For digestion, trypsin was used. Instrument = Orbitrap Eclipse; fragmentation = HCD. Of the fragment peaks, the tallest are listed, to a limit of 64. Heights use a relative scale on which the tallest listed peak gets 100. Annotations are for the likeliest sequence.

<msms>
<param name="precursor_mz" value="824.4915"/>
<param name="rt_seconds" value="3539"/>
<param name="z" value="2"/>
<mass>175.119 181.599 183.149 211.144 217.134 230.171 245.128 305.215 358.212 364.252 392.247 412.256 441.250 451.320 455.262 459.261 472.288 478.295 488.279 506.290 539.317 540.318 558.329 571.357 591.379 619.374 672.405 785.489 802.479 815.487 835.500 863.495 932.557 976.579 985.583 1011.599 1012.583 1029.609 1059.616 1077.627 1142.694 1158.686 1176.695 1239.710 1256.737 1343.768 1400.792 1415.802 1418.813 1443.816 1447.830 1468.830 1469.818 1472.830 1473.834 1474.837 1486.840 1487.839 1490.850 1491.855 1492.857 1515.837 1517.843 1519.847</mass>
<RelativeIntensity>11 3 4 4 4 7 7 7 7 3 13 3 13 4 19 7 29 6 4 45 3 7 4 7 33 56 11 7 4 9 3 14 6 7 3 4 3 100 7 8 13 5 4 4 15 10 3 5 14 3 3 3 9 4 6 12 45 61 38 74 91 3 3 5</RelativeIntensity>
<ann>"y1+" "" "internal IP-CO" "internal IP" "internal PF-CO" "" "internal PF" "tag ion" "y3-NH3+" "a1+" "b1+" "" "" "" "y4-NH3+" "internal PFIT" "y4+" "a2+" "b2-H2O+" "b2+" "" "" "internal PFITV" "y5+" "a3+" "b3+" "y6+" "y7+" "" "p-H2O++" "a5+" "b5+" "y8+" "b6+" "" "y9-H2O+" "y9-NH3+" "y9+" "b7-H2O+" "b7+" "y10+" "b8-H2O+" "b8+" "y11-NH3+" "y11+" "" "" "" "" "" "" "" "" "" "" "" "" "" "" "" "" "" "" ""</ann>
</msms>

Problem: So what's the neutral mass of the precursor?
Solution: Taking the proton mass 1.00728 off the m/z and then multiplying by 2 gives 1646.968 Da.

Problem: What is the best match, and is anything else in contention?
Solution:
1. [TMTpro]-SNIPFITVPLSR (0.99)

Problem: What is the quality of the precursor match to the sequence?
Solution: The theoretical value, m/z 824.4913, yields a relative error of +0.3 ppm.

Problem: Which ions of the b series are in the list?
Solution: b1, b2, b3, b5, b6, b7 and b8.

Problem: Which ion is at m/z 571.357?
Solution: m/z 571.357: y5+, the last 5 residues (VPLSR), charge 1+.

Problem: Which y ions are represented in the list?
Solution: y1, y4, y5, y6, y7, y8, y9, y10 and y11.